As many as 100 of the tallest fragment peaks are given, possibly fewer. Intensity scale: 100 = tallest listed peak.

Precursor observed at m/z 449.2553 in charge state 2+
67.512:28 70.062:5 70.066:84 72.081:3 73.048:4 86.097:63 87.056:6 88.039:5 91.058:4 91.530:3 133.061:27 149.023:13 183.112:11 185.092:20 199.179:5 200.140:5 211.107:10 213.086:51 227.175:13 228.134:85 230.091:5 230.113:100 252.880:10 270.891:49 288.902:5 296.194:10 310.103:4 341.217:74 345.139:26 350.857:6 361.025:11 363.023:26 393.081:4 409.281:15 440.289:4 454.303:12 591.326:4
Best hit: LNLIVDPN
Est. probability: 99%
Other candidates: n/a
Elemental formula: C40H68N10O13
Explained intensity: 71%
Taxon: Saccharomyces cerevisiae
Measured neutral mass: 896.496 Da
Residues the ladder does not order: L1-N2
Peak labels: y1 +N at 133.061 | y2 +P at 230.113 | y3 +D at 345.139 | b2 +LN at 228.134 | b3 +L at 341.217 | b4 +I at 454.303 | y2-NH3 at 213.086 | b2-NH3 at 211.107 | a2 at 200.140 | int. LI-CO at 199.179 | int. LI at 227.175 | int. NLIV at 440.289 | Imm-P at 70.066 | Imm-V at 72.081 | Imm-L/I at 86.097 | Imm-N at 87.056 | Imm-D at 88.039

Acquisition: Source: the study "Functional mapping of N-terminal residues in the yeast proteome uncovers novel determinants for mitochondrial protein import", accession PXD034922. Taxonomy: Saccharomyces cerevisiae. Sample conditions: strain: BY4741; material: cells; genotype: NAT3-protein A tagged; treatment: bait Nat3p (NatB); extract: IgG affinity purification of translating ribosomes (sel-TRAP). The protease here was trypsin. Fragmentation: HCD; instrument: Q Exactive.